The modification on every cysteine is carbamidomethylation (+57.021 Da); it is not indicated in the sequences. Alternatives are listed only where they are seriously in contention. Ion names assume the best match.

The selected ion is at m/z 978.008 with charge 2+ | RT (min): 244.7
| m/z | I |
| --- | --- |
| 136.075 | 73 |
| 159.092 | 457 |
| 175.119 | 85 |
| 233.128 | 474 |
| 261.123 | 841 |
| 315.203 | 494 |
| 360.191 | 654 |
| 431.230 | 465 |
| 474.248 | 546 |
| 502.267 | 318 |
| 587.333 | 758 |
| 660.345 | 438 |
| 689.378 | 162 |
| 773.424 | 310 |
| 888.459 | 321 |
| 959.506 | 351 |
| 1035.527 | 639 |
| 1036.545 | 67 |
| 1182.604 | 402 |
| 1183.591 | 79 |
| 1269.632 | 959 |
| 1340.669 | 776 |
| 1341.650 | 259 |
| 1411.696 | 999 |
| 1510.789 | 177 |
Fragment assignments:
* 175.12 = y1 +R
* 474.25 = y4 +PAM
* 587.33 = y5 +L
* 888.46 = y8 +SVD
* 1035.53 = y9 +F
* 1182.60 = y10 +F
* 1269.63 = y11 +S
* 1340.67 = y12 +A
* 1411.70 = y13 +A
* 1510.79 = y14 +V
* 773.42 = b8
* 233.13 = PY-CO internal
* 261.12 = PY internal
* 360.19 = PYV internal
* 431.23 = APYV internal
* 502.27 = PYVAA internal
* 136.08 = immonium Y
Top hit: IAPYVAASFFSVDLPAMR
Reliability: high, 99%
Other candidates: none
Modified residues: none
Theoretical neutral mass: 1954.0023 Da
Matched intensity: 79%
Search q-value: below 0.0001
Observed mass: 1954.001 Da
Residues the ladder does not order: I1-Y4, S11-D13, P15-M17

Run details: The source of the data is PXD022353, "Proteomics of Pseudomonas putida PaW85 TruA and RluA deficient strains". The biological source of the sample is Pseudomonas putida KT2440. Sample details: strain: PaW85 (KT2440 isogenic); material: whole cells; genotype: truA deletion; medium: M9 glucose + casamino acids; time: mid-log phase. Proteolysis: trypsin. These spectra were measured on LTQ Orbitrap XL.